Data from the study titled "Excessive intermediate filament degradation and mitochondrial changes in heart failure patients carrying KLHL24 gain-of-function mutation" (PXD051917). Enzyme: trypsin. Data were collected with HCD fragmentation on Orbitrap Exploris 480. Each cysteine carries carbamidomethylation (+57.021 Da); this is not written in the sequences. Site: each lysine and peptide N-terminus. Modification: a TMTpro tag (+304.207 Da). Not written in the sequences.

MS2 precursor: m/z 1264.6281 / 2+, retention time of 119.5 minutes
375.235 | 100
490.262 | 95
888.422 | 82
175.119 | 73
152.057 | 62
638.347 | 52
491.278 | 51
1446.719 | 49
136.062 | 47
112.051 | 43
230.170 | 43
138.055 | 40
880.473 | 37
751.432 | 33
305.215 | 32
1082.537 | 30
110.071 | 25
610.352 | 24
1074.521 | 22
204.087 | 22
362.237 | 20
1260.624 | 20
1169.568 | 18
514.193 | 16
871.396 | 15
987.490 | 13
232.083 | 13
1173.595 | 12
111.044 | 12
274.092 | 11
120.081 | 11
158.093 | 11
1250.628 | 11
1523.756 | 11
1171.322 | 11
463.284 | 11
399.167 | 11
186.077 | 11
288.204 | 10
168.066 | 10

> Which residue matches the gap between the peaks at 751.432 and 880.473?
Subtraction gives 129.041, which matches the residue mass of glutamate (E) (129.043).

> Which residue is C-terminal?
Arginine (R).

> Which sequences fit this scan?
* GEFLESDSVSVSVPWDDSLR [0.99]

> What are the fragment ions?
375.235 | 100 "y3"
490.262 | 95 "y4"
888.422 | 82 "y7"
175.119 | 73 "y1"
152.057 | 62 "none"
638.347 | 52 "b3"
491.278 | 51 "b2"
1446.719 | 49 "y13"
136.062 | 47 "none"
112.051 | 43 "none"
230.170 | 43 "none"
138.055 | 40 "none"
880.473 | 37 "b5"
751.432 | 33 "b4"
305.215 | 32 "whole tag"
1082.537 | 30 "b7"
110.071 | 25 "none"
610.352 | 24 "a3"
1074.521 | 22 "y9"
204.087 | 22 "none"
362.237 | 20 "b1"
1260.624 | 20 "y11"
1169.568 | 18 "b8"
514.193 | 16 "int PWDD"
871.396 | 15 "y7-NH3"
987.490 | 13 "y8"
232.083 | 13 "none"
1173.595 | 12 "y10"
111.044 | 12 "none"
274.092 | 11 "none"
120.081 | 11 "imm. F"
158.093 | 11 "y1-NH3"
1250.628 | 11 "b9-H2O"
1523.756 | 11 "b12-H2O"
1171.322 | 11 "none"
463.284 | 11 "a2"
399.167 | 11 "int PWD"
186.077 | 11 "none"
288.204 | 10 "y2"
168.066 | 10 "none"

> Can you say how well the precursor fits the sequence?
The computed m/z is 1264.6274; the error is therefore +0.5 ppm.

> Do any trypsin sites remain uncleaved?
No site was missed.

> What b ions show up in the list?
b1, b2, b3, b4, b5, b7 and b8.

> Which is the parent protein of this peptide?
Nestin (NES, P48681), residues 1455 to 1474.